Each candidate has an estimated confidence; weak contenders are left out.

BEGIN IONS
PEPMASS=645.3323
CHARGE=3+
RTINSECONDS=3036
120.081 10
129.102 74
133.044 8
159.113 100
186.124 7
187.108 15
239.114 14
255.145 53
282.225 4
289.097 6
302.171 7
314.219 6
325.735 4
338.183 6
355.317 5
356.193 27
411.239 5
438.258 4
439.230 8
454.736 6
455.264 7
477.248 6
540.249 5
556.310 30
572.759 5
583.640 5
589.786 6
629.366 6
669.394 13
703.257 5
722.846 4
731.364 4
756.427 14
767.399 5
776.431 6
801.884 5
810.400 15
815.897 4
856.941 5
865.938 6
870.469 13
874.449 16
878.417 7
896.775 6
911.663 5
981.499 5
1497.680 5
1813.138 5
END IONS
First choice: SVKGKEFC(cam)QNSITVTHV [99%]
Molecular formula: C83H136N24O27S | Monoisotopic mass: 1932.9727 Da | Mass error: +1.2 ppm | Matched intensity: 70% | Bonds covered: 11 of 16 | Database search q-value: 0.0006 | Observed mass: 1932.975 Da | Cleavage: one end was not made by the enzyme | Order not shown by the fragments: S1-V2, G4-E6, C8-Q9, H16-V17
Fragment assignments:
120.081  F immonium
133.044  C(cam) immonium
159.113  a2
186.124  int(KG)
187.108  b2
239.114  int(TH)
255.145  y2
289.097  int(C(cam)Q)
302.171  int(SIT)
314.219  int(KGK)
338.183  y3-H2O
356.193  y3
439.230  int(TVTH)
455.264  y4
556.310  y5
589.786  b10++
629.366  b6
669.394  y6
731.364  b13-H2O++
756.427  y7
776.431  b7
801.884  y14-NH3++
810.400  y14++
865.938  y15-NH3++
870.469  y8
874.449  y15++
981.499  y9-NH3

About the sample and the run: Proteolytic enzyme: Asp-N. Mass spectrometer Orbitrap Exploris 480, fragmentation HCD.